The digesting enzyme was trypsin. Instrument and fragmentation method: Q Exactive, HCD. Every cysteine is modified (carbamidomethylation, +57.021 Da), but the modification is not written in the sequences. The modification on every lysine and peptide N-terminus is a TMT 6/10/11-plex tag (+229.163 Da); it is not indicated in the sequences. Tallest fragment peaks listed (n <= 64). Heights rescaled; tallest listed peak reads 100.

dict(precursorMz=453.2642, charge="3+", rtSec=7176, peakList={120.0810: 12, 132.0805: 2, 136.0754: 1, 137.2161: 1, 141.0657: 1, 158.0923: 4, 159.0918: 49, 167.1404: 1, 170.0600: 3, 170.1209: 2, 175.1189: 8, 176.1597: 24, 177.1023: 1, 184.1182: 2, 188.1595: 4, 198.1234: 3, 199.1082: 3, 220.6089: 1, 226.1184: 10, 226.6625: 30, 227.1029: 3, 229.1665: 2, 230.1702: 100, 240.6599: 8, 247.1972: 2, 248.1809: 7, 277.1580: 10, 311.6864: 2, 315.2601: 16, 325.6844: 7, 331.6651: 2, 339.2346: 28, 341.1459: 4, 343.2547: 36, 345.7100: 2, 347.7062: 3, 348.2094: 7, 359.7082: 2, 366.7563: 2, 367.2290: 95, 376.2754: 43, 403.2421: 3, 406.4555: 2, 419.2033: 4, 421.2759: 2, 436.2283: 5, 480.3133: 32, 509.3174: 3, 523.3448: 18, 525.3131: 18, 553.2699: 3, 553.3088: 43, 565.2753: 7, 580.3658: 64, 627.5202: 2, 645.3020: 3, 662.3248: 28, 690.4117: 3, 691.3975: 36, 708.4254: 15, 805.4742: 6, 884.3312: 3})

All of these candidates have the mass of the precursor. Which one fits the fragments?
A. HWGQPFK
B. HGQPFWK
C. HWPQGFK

(C)
b and y ion matches: 8 for A, 3 for B and 11 for C.

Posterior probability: 0.99
Ions assigned:
376.2754,y1
523.3448,y2
580.3658,y3
708.4254,y4
805.4742,y5
403.2421,y5++
367.2290,b1
184.1182,b1++
553.3088,b2
277.1580,b2++
325.6844,b3++
690.4117,y4-H2O
691.3975,y4-NH3
339.2346,a1
525.3131,a2
198.1234,internal PQ-CO
226.1184,internal PQ
120.0810,imm. F
159.0918,imm. W
230.1702,intact tag